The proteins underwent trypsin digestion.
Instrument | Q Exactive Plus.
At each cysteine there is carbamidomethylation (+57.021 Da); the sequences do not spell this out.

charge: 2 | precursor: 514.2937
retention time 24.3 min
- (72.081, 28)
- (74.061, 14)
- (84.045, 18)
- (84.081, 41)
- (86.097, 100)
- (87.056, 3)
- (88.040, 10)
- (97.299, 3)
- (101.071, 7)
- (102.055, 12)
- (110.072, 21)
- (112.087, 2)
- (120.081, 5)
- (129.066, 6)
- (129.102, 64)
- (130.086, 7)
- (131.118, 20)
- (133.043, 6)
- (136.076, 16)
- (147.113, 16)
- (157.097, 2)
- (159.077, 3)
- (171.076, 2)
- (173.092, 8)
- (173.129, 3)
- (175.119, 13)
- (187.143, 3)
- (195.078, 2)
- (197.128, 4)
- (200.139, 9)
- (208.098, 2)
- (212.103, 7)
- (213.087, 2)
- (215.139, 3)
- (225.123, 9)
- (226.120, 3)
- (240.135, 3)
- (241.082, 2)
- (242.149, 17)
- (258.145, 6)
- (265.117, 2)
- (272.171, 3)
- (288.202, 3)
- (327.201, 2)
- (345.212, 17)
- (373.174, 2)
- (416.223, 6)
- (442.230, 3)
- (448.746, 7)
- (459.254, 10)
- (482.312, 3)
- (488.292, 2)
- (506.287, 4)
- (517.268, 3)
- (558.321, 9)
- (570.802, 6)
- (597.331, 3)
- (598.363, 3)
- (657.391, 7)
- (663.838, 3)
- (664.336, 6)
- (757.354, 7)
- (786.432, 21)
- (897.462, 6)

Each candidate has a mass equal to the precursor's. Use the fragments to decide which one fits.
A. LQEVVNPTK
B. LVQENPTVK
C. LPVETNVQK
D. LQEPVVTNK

A. Matched ions (b and y): 7 for A, 2 for B, 2 for C and 4 for D.

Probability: 0.99
What each peak is: imm. V (72.081), imm. T (74.061), imm. E-H2O (84.045), imm. K-NH3 (84.081), imm. L/I (86.097), imm. N (87.056), imm. Q (101.071), imm. E (102.055), y1-H2O (129.102), y1-NH3 (130.086), y1 (147.113), internal-NP (212.103), b2-NH3 (225.123), b2 (242.149), y3-H2O (327.201), y3 (345.212), y4-NH3 (442.230), y8-H2O++ (448.746), y4 (459.254), y5 (558.321), y6 (657.391), y7 (786.432), y8-NH3 (897.462)